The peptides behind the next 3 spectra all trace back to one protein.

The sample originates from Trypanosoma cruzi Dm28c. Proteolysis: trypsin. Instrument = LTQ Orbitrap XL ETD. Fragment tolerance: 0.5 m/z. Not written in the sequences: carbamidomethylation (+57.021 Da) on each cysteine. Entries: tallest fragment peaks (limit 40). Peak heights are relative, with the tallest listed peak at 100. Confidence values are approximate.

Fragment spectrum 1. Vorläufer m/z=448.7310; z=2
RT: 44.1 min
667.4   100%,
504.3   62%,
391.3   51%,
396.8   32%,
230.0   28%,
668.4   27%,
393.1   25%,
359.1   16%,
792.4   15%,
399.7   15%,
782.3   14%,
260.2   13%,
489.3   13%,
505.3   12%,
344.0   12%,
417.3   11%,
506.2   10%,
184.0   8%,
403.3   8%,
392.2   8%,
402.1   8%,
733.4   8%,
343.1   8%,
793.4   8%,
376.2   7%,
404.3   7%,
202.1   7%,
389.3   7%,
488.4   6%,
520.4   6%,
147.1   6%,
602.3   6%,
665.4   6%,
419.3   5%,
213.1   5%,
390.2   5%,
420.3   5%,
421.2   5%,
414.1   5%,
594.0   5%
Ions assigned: y1 +K 147.1, y2 +L 260.2, y3 +M 391.3, y4 +I 504.3, y5 +Y 667.4, y6 +D 782.3, b2 +ND 230.0, b3 +Y 393.1, b2-NH3 213.1, b3-NH3 376.2, b4-NH3 489.3, b6-NH3 733.4, a2 202.1, y3 isotope 392.2, y4 isotope 505.3, y5 isotope 668.4
Candidate sequences:
- NDYIMLK	near certain, 99%

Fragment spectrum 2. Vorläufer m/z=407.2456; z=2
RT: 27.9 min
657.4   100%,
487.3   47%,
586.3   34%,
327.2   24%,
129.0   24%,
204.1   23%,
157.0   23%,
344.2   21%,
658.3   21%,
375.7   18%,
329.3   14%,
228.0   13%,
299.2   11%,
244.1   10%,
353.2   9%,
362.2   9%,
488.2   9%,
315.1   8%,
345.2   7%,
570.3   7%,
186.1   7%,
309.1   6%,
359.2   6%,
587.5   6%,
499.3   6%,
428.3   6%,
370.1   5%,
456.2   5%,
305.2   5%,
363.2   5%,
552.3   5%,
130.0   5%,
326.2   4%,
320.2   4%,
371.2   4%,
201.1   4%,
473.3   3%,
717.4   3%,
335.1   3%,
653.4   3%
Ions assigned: y2 +PK 244.1, y3 +A 315.1, y5 +TA 487.3, y6 +V 586.3, y7 +A 657.4, y7^2 329.3, b2 +GV 157.0, b3 +A 228.0, b4 +V 327.2, b5 +T 428.3, b6 +A 499.3, b7 +A 570.3, b4-H2O 309.1, b7-H2O 552.3, a4 299.2, a2 or y1-H2O 129.0, y5 isotope 488.2, y6 isotope 587.5, y7 isotope 658.3
Candidate sequences:
- GVAVTAAPK	near certain, 99%

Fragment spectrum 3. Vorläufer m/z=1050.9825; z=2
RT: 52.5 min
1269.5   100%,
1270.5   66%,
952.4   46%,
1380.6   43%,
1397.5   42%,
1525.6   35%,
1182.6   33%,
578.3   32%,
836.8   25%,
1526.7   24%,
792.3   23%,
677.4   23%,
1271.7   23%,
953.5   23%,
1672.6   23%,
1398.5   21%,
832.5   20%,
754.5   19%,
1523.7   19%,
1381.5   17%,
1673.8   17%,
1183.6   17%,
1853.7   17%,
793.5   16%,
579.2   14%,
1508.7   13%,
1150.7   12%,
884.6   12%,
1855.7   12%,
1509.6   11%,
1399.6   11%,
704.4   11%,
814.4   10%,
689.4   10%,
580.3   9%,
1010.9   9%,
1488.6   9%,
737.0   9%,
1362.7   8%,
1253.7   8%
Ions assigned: y5 578.3, y6 +V 677.4, y7 +D 792.3, y8 +C 952.4, y10 +ET 1182.6, y11 +S 1269.5, y12 +Q 1397.5, y13 +Q 1525.6, y14^2 +F 836.8, b6 704.4, b7 +Q 832.5, b13 1523.7, b16 +CAV 1853.7, y12-NH3 1380.6, y13-NH3 1508.7, y13-H2O^2 754.5, y15-H2O^2 884.6, y16-NH3 1855.7, b7-H2O 814.4, y5 isotope 579.2, y8 isotope 953.5, y10 isotope 1183.6, y11 isotope 1270.5, y12-NH3 isotope 1381.5, y12 isotope 1398.5, y13-NH3 isotope 1509.6, y13 isotope 1526.7
Candidate sequences:
- IDSIFQQSETCDVCAVTK	near certain, 99%

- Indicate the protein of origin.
  Ribosomal protein L13 (TCDM_02783, V5B599).

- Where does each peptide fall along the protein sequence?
  IDSIFQQSETCDVCAVTK (247-264), NDYIMLK (363-369), GVAVTAAPK (453-461).

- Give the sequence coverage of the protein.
  The sequence coverage is 34 of 465 residues, equal to 7%.